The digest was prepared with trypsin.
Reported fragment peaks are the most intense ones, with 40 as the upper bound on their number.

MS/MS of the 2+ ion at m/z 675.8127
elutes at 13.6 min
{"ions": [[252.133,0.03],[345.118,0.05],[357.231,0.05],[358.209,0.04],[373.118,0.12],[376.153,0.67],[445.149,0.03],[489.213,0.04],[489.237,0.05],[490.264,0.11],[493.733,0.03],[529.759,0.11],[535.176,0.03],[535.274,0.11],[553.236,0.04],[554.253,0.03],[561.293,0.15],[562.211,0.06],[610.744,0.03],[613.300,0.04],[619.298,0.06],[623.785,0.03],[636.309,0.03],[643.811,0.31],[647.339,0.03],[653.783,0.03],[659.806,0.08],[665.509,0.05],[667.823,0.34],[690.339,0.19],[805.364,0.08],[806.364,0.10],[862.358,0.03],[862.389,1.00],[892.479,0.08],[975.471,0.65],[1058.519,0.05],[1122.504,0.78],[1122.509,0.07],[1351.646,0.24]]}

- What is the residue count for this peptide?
  12 residues.

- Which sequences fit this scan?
  #1 DIM[Oxidation]IGDEASEVR (confidence 0.99)

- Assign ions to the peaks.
  y4 (490.264) | y5 (561.293) | y6 (690.339) | y7 (805.364) | y8 (862.389) | y9 (975.471) | y10 (1122.509) | b3 (376.153) | b4 (489.237) | parent-CH4SO^2+ (643.811)

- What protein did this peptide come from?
  Actin-related protein 2 (ARP2, P32381), residues 53 to 64.

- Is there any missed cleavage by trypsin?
  No missed cleavages.

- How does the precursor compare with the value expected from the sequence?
  Theoretical m/z 675.8139; mass error -1.8 ppm.

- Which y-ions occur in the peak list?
  y4, y5, y6, y7, y8, y9 and y10.